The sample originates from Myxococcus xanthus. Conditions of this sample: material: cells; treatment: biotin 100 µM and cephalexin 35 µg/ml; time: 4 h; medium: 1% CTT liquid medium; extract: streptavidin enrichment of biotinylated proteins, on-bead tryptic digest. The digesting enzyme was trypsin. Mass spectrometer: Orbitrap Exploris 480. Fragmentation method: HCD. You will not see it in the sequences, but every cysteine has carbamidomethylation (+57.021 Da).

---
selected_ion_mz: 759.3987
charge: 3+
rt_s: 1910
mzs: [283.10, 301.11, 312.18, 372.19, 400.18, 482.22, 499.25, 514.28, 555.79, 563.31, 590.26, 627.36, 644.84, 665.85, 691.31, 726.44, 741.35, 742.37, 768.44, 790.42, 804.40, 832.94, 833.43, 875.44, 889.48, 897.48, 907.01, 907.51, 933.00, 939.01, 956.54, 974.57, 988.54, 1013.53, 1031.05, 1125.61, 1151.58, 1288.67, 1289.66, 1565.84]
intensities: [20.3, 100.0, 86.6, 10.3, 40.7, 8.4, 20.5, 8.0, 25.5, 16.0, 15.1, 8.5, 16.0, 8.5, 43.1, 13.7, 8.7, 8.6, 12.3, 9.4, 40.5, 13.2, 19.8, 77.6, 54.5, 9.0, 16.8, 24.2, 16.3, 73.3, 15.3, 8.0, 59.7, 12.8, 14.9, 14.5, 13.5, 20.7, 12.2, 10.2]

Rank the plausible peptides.
DGQVVIRPIM(ox)YIALTYDHR, near certain, 99%

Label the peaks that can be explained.
312.18 -> y2 +HR; 590.26 -> y4 +YD; 691.31 -> y5 +T; 804.40 -> y6 +L; 875.44 -> y7 +A; 1151.58 -> y9 +YI; 889.48 -> y14^2; 939.01 -> y15^2 +V; 301.11 -> b3 +DGQ; 400.18 -> b4 +V; 499.25 -> b5 +V; 768.44 -> b7 +IR; 1125.61 -> b10 +PIM(ox); 563.31 -> b10^2; 1288.67 -> b11 +Y; 644.84 -> b11^2; 907.01 -> y15-CH4SO^2; 283.10 -> b3-H2O; 482.22 -> b5-NH3; 372.19 -> a4; 514.28 -> int. RPIM(ox); 907.51 -> y15-CH4SO^2 iso1

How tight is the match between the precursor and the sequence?
We calculate m/z 759.4001, so the error is -1.8 ppm.